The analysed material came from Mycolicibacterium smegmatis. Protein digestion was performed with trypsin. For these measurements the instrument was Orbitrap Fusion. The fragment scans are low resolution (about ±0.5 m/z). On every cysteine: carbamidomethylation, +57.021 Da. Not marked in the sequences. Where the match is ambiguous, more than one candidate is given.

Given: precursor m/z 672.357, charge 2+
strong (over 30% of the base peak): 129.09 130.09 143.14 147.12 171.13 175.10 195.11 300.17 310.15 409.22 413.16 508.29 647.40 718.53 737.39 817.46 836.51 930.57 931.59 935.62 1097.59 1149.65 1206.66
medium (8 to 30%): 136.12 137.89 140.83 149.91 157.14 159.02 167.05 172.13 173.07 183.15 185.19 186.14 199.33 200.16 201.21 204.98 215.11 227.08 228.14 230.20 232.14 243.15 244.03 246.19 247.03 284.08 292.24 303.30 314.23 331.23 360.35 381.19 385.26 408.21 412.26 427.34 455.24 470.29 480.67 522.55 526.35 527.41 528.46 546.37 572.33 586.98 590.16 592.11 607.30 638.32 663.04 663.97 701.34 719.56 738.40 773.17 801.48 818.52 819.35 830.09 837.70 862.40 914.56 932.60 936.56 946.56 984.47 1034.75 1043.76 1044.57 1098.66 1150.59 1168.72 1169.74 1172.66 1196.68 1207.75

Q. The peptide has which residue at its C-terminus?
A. It is arginine (R).

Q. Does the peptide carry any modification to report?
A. No, nothing to report.

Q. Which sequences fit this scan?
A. HGDVVVVNVSYR 99%

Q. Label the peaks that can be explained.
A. {"175.10": "y1", "638.32": "y5", "737.39": "y6", "836.51": "y7", "935.62": "y8", "1034.75": "y9", "1149.65": "y10", "1206.66": "y11", "195.11": "b2", "310.15": "b3", "409.22": "b4", "508.29": "b5", "607.30": "b6", "157.14": "y1-H2O", "408.21": "y3-NH3", "167.05": "a2", "381.19": "a4", "136.12": "imm Y", "738.40": "y6 isotope", "837.70": "y7 isotope", "936.56": "y8 isotope", "1150.59": "y10 isotope", "1207.75": "y11 isotope"}

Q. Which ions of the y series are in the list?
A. y1, y5, y6, y7, y8, y9, y10 and y11.

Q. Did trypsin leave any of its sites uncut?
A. The peptide contains none.

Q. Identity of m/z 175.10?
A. Ion y1 is the peak at m/z 175.10: the last residue (R), charge 1+.

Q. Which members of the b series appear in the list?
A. b2, b3, b4, b5 and b6.